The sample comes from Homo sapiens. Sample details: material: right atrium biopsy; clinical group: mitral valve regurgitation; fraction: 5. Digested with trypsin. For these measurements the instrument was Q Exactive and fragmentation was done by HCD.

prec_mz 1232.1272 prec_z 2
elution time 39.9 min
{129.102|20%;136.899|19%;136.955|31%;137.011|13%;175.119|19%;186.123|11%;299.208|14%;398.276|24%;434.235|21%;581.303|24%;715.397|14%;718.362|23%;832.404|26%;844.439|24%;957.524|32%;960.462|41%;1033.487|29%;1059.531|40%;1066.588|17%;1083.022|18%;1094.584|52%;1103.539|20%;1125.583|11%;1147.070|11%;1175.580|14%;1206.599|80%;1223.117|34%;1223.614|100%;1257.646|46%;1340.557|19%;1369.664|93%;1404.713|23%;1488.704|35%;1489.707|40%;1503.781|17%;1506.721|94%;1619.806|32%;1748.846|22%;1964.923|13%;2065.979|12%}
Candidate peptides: {"IGKVTSEELHYFVQNHFTSAR": 0.99}
Modified residues: none | Bond coverage: 17 of 20 | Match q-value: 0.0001 | Source protein: Cytochrome b-c1 complex subunit 2, mitochondrial (UQCRC2, P22695) | Residues: 197-217 | Taxon: Homo sapiens | Order not shown by the fragments: S6-E7, T18-A20
Ions assigned:
175.12 y1
186.12 int(GK)
299.21 b3
398.28 b4
434.24 y4
581.30 y5
715.40 b7
718.36 y6
832.40 y7
844.44 b8
957.52 b9
960.46 y8
1033.49 y17²⁺
1059.53 y9
1066.59 a10
1083.02 y18²⁺
1094.58 b10
1147.07 y19²⁺
1175.58 y20²⁺
1206.60 y10
1223.12 p-H2O²⁺
1223.61 p-NH3²⁺
1257.65 b11
1369.66 y11
1404.71 b12
1488.70 y12-H2O
1489.71 y12-NH3
1503.78 b13
1506.72 y12
1619.81 y13
1748.85 y14
1964.92 y16
2065.98 y17